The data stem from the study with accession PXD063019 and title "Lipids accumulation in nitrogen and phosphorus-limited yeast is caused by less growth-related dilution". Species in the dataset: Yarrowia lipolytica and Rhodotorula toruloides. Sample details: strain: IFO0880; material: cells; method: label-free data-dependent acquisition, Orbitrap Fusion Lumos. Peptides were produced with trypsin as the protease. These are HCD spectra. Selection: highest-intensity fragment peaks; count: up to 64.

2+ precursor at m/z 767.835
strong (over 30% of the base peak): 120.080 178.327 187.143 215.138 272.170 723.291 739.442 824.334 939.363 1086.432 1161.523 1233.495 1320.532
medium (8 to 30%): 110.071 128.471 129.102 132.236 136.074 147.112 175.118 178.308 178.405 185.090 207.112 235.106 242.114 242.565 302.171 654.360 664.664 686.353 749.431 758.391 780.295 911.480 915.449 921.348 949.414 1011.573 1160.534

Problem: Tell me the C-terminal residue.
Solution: Arginine [R].

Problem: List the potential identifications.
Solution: TLSFFDTGSDDSSR (very strong, 99%)

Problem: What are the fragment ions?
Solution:
m/z 120.080: immonium F
m/z 175.118: y1
m/z 187.143: a2
m/z 207.112: SF-CO internal
m/z 215.138: b2
m/z 235.106: SF internal
m/z 302.171: b3
m/z 723.291: y7
m/z 824.334: y8
m/z 921.348: y9-H2O
m/z 939.363: y9
m/z 1086.432: y10
m/z 1233.495: y11
m/z 1320.532: y12

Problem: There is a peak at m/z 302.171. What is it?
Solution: The peak at m/z 302.171 is b3: the first 3 residues (TLS), charge 1+.

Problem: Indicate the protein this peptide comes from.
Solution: FGENESH: predicted gene_12.1 protein (FGENESH: predicted gene_12.1, A0A0K3CND5, Rhodotorula toruloides), residues 167 to 180 (not unique: other genes encoding it, 1).

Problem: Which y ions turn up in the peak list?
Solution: y1, y7, y8, y9, y10, y11 and y12.